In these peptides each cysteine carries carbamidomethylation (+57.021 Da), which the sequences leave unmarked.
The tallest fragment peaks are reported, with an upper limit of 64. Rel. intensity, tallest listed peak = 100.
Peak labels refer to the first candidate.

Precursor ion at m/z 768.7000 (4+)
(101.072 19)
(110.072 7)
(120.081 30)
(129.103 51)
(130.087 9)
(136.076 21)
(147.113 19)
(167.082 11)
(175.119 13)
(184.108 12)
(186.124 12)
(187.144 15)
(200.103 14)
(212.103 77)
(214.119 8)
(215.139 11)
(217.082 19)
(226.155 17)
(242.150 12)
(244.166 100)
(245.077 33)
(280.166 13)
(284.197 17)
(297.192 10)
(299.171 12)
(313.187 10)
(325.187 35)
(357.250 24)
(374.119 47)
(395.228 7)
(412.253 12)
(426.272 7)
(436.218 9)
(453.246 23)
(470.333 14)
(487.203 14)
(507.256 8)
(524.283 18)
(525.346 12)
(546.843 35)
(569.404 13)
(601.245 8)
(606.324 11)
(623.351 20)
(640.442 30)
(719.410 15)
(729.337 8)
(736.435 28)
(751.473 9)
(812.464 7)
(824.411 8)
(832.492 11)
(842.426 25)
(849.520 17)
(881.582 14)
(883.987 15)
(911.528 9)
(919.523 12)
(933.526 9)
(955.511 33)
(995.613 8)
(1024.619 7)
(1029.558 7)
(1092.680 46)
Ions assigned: 101.07 -> immonium Q, 129.10 -> y1-H2O, 130.09 -> y1-NH3, 147.11 -> y1, 184.11 -> internal PN-CO, 186.12 -> internal GK, 187.14 -> internal TI-CO, 200.10 -> internal AQ, 212.10 -> internal PN, 214.12 -> internal GGV, 215.14 -> internal TI, 217.08 -> a2, 226.16 -> y2-H2O, 242.15 -> internal IQ, 244.17 -> y2, 245.08 -> b2, 284.20 -> internal LLG, 299.17 -> internal QAV, 313.19 -> internal IAQ, 325.19 -> internal LPN, 357.25 -> y3, 374.12 -> b3, 412.25 -> internal IQAV, 453.25 -> internal PNIQ, 470.33 -> y4, 487.20 -> b4, 524.28 -> internal PNIQA, 546.84 -> y10++, 569.40 -> y5, 601.25 -> b5, 623.35 -> internal PNIQAV, 640.44 -> y6, 729.34 -> b6, 751.47 -> y7-NH3, 824.41 -> b7-H2O, 842.43 -> b7, 881.58 -> y8, 883.99 -> b17++, 933.53 -> b18++, 955.51 -> b8, 1092.68 -> y10
Best candidate: DEELNKLLGKVTIAQGGVLPNIQAVLLPK with an M+1 precursor
Certainty: 90%
Modifications: none
Calculated monoisotopic mass: 3069.7802 Da
Share of listed intensity explained: 77%
Precursor neutral mass: 3070.771 Da (M+1 peak)

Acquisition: Organism of origin: Homo sapiens. Sample conditions: material: peripheral blood mononuclear cells; treatment: untreated control; extract: nuclear proteins; method: Q Exactive LC-MS/MS. Fragmentation method: HCD.